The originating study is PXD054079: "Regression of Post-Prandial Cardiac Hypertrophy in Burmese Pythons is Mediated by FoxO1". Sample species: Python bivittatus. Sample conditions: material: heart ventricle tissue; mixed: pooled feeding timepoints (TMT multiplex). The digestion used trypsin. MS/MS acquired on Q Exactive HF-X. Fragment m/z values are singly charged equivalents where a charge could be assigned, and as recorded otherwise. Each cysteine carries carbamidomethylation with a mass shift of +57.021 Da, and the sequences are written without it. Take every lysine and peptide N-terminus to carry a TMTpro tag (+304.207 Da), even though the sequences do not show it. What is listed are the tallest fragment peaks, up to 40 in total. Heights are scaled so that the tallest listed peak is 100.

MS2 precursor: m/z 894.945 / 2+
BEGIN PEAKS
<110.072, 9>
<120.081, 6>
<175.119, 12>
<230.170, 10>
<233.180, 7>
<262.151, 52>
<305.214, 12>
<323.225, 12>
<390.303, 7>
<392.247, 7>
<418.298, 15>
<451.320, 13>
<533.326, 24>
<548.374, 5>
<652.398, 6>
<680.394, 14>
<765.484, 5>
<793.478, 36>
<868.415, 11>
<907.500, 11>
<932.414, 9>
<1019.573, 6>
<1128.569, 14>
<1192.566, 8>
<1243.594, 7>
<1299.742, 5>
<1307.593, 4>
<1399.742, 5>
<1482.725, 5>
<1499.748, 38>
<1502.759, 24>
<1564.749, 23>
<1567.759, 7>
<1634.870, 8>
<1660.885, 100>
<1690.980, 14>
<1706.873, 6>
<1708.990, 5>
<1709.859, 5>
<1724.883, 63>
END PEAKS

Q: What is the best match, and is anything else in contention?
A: LDFLPEM(+15.99)M(+15.99)VDSR
P(correct): 0.99

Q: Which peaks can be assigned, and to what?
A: 175.119 -> y1, 262.151 -> y2, 418.298 -> b1, 533.326 -> b2, 680.394 -> b3, 793.478 -> b4, 1019.573 -> b6, 932.414 -> y8-CH4SO, 1192.566 -> y10-CH4SO, 1307.593 -> y11-CH4SO, 390.303 -> a1, 652.398 -> a3, 765.484 -> a4, 120.081 -> immonium F, 305.214 -> cleaved tag

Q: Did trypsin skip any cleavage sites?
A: It has none.

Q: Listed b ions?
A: b1, b2, b3, b4 and b6.

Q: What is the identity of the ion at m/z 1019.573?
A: m/z 1019.573 is assigned as b6, that is, the first 6 residues (LDFLPE), charge 1+.